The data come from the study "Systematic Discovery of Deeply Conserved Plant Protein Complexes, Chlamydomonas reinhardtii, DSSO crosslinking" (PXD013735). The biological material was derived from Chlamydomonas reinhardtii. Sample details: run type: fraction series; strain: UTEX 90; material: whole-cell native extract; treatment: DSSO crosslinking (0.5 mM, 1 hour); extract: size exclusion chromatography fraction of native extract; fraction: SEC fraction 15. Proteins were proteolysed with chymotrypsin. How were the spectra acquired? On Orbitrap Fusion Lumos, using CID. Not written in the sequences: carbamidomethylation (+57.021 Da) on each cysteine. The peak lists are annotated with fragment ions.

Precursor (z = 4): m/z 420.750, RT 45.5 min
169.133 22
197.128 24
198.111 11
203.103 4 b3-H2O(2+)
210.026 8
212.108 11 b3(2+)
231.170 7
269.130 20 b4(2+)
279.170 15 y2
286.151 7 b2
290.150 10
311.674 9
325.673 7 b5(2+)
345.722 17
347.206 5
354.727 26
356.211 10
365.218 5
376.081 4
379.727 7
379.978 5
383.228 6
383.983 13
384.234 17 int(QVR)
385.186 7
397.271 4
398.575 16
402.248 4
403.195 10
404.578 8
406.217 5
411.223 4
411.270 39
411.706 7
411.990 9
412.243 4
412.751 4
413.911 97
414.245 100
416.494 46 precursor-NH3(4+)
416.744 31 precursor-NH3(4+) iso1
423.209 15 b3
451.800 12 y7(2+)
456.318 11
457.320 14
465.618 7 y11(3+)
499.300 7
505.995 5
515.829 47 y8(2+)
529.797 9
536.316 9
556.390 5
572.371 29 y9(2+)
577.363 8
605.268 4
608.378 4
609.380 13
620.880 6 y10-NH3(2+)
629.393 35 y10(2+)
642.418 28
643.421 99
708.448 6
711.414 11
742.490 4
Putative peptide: REHNLQVRIVRIF
Conf.: 0.99
Modified residues: none; Monoisotopic mass: 1678.9743 Da; Intensity explained: 29%; Precursor neutral mass: 1678.971 Da; Order not shown by the fragments: R1-E2, V7-R11, I12-F13